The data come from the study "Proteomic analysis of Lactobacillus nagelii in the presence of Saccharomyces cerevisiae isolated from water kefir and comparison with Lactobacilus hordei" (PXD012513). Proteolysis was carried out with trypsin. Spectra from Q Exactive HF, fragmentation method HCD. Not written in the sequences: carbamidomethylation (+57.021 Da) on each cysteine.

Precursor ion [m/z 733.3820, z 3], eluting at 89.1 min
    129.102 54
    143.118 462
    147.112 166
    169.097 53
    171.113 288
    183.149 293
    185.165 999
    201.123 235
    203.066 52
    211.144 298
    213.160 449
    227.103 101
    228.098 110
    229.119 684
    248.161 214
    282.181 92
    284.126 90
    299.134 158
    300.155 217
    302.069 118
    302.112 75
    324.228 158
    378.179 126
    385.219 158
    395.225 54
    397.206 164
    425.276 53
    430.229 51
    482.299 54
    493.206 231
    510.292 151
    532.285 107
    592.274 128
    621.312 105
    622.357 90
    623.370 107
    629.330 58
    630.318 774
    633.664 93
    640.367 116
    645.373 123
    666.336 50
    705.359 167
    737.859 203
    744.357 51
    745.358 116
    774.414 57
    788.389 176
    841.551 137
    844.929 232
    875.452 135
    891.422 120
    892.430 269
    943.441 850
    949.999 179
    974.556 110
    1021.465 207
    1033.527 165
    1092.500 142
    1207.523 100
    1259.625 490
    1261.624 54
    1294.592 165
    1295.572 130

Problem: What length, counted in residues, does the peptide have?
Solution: The peptide is 21 residues long.

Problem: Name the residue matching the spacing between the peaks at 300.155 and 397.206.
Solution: The gap comes to 97.051. The residue that fits is proline (P), residue mass 97.053.

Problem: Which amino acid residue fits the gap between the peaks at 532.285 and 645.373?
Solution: The spacing of 113.088 matches leucine or isoleucine (L/I), whose residue mass is 113.084.

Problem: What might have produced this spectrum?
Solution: IDAPILTGSAPEGTTELFHTK (99%)

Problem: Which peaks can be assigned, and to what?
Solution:
147.112 y1
248.161 y2
385.219 y3
532.285 y4
645.373 y5
774.414 y6
875.452 y7
1033.527 y9
1259.625 y11
630.318 y11^2
737.859 y14^2
788.389 y15^2
844.929 y16^2
949.999 y18^2
633.664 y18^3
229.119 b2
300.155 b3
397.206 b4
510.292 b5
623.370 b6
129.102 y1-H2O
621.312 y11-H2O^2
201.123 a2
482.299 a5
282.181 int. API
284.126 int. DAP
324.228 int. PIL
425.276 int. PILT
Another precursor seems to contribute: GLSDAEFDAYFTK (2+, m/z 732.34): b2 171.113, y3 395.225, y5 629.330, y6 744.357, y7 891.422